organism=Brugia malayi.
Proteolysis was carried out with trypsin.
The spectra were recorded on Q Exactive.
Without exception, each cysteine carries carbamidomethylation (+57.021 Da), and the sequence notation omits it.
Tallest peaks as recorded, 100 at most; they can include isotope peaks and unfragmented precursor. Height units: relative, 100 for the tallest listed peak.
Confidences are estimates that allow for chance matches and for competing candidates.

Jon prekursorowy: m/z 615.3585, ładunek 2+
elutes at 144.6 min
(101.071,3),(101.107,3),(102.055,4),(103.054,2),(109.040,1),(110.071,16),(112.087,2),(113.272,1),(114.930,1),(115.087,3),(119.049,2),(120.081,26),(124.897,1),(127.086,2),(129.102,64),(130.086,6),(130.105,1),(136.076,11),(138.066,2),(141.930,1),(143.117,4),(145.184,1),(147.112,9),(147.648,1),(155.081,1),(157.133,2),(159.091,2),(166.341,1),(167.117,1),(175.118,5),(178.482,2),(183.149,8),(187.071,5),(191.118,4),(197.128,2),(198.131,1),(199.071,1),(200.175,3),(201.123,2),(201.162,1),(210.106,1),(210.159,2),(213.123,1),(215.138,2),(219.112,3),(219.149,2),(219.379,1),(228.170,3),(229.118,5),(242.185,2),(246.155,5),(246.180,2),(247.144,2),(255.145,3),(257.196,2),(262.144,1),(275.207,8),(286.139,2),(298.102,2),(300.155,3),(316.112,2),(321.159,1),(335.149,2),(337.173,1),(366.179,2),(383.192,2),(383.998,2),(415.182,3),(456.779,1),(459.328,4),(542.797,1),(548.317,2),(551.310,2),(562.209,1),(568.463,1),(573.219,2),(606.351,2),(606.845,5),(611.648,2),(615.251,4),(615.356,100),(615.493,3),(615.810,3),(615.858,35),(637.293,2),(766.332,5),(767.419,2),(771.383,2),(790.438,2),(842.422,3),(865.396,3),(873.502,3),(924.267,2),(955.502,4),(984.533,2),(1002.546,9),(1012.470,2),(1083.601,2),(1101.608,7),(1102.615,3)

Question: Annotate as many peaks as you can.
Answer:
147.112	y1 +K
275.207	y2 +K
459.328	y4 +AL
873.502	y8
1002.546	y9 +E
1101.608	y10 +V
551.310	y10++
228.170	b2 +KV
771.383	b7
842.422	b8 +A
955.502	b9 +L
1083.601	b10 +K
129.102	y1-H2O
130.086	y1-NH3
257.196	y2-H2O
984.533	y9-H2O
542.797	y10-NH3++
210.159	b2-H2O
101.107	a1
200.175	a2
606.351	prec-H2O++
606.845	prec-NH3++
615.356	prec++
286.139	internal-VEG
298.102	internal-EGE-H2O
300.155	internal-GEI
316.112	internal-EGE
415.182	internal-VEGE
102.055	immonium E
130.105	y1-H2O iso1
615.858	prec++ iso1
1102.615	y10 iso1

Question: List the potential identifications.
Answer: KVEGEIDALKK
ID confidence: 0.99
Runners-up: none found

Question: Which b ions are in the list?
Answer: b2, b7, b8, b9 and b10.

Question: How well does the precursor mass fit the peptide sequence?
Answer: The calculated m/z is 615.3586, so the error is -0.2 ppm.

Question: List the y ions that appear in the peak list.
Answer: y1, y2, y4, y8, y9 and y10.

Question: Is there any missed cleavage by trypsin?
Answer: 2 found, after K1 and K10.